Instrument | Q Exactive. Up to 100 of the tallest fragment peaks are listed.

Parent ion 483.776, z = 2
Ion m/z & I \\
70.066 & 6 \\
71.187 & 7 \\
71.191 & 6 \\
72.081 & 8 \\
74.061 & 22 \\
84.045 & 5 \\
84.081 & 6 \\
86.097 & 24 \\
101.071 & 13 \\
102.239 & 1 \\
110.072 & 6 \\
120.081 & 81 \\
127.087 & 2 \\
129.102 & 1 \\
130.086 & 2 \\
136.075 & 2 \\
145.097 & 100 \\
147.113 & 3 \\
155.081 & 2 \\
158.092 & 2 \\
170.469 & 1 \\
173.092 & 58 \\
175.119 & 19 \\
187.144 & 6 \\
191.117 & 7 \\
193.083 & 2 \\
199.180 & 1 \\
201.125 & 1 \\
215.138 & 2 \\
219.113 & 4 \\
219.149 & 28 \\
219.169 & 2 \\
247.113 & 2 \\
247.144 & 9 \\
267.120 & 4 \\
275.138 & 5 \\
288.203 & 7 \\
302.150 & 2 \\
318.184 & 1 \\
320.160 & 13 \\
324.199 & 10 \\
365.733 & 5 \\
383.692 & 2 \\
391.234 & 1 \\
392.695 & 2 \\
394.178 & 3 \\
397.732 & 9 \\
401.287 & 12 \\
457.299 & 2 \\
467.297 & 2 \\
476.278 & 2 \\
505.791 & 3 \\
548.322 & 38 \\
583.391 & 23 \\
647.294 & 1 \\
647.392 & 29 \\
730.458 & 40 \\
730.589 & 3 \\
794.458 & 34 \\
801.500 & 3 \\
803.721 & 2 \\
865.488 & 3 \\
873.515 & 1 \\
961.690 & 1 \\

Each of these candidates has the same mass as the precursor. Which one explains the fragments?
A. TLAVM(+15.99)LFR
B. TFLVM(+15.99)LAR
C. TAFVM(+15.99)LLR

Answer: C
How many b and y ions match? 3 for A, 2 for B and 11 for C.

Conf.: near certain
Peak annotations: 175.12 y1 +R, 288.20 y2 +L, 401.29 y3 +L, 548.32 y4 +M(+15.99), 647.39 y5 +V, 324.20 y5^2, 794.46 y6 +F, 397.73 y6^2, 865.49 y7 +A, 173.09 b2 +TA, 320.16 b3 +F, 158.09 y1-NH3, 583.39 y5-CH4SO, 730.46 y6-CH4SO, 365.73 y6-CH4SO^2, 801.50 y7-CH4SO, 155.08 b2-H2O, 302.15 b3-H2O, 74.06 a1, 145.10 a2, 191.12 int AF-CO, 219.11 int AF, 219.15 int FV-CO, 247.11 int VM(+15.99), 247.14 int FV, 318.18 int AFV, 394.18 int FVM(+15.99), 72.08 imm. V, 86.10 imm. L/I, 120.08 imm. F